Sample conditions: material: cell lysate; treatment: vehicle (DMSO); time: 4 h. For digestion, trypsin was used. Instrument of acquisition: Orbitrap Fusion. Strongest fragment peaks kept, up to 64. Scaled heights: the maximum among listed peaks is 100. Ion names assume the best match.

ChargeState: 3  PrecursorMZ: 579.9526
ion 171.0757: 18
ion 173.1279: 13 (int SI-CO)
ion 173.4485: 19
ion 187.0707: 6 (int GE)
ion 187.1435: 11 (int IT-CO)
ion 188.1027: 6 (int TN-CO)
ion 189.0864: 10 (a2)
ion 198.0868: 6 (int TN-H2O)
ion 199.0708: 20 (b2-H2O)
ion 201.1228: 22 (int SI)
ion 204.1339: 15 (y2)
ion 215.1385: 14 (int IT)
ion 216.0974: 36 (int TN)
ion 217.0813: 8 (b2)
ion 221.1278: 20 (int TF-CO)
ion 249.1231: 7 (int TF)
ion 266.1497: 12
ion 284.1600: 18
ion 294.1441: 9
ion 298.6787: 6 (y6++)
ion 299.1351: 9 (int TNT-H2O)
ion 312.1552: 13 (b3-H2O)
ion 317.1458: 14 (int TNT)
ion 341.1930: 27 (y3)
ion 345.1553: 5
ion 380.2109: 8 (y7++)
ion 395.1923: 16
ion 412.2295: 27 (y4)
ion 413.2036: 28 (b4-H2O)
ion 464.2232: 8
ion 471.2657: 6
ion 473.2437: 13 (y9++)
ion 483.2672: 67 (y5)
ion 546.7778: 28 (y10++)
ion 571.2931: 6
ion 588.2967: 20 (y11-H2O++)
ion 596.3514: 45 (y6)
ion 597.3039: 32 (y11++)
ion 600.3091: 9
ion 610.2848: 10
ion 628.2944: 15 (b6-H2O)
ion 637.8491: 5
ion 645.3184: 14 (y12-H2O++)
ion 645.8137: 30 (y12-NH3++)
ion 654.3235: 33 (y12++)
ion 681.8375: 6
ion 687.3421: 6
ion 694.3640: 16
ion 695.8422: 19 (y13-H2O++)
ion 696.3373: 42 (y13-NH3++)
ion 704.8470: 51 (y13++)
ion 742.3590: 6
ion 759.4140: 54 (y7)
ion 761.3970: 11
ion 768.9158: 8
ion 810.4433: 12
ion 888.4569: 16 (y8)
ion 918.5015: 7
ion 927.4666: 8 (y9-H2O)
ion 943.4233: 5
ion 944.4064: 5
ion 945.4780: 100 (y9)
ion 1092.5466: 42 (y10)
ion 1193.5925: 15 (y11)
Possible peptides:
1) ESITNTFGEYLAAHGK, firm, 99%
Cleavages seen: 13 of 15
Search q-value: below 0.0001
From protein: 2,3-bisphosphoglycerate-independent phosphoglycerate mutase (gpmI, C0CYP2)
Position in protein: 301-316
Neutral mass: 1736.836 Da